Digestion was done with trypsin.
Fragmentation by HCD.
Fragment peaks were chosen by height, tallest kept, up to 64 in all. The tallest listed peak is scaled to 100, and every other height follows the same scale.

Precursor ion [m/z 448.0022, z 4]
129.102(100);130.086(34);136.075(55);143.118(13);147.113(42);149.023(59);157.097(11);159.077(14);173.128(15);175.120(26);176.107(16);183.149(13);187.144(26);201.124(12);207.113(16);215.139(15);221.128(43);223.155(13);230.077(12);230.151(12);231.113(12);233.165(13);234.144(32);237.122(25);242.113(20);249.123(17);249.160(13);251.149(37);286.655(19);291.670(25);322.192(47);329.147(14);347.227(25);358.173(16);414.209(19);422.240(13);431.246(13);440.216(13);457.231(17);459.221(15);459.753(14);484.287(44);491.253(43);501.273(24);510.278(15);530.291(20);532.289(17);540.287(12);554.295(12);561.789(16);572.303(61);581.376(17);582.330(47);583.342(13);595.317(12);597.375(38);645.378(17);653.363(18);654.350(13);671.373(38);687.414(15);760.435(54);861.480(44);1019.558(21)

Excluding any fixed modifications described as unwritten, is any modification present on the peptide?
No, nothing to report.

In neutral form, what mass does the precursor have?
1787.980 Da, found by subtracting 1.00728 from the m/z and multiplying the difference by 4.

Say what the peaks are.
147.113 = y1 | 234.144 = y2 | 347.227 = y3 | 484.287 = y4 | 597.375 = y5 | 760.435 = y6 | 861.480 = y7 | 431.246 = y7++ | 1019.558 = y9 | 510.278 = y9++ | 215.139 = b2 | 572.303 = b5 | 286.655 = b5++ | 671.373 = b6 | 653.363 = b12++ | 129.102 = y1-H2O | 130.086 = y1-NH3 | 422.240 = y7-H2O++ | 501.273 = y9-H2O++ | 554.295 = b5-H2O | 654.350 = b6-NH3 | 187.144 = a2 | 157.097 = int VG | 159.077 = int GT | 173.128 = int LS-CO | 201.124 = int LS | 223.155 = int LH-CO | 230.077 = int ND | 230.151 = int TK | 251.149 = int LH | 329.147 = int NDV | 358.173 = int KND | 459.221 = int TKND | 136.075 = imm. Y

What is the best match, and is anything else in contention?
LTKNDVVGTTYLHLSK
P(correct): 0.99
Alternative assignments: none

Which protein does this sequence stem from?
Myoferlin (MYOF, Q9NZM1), residues 448 to 463.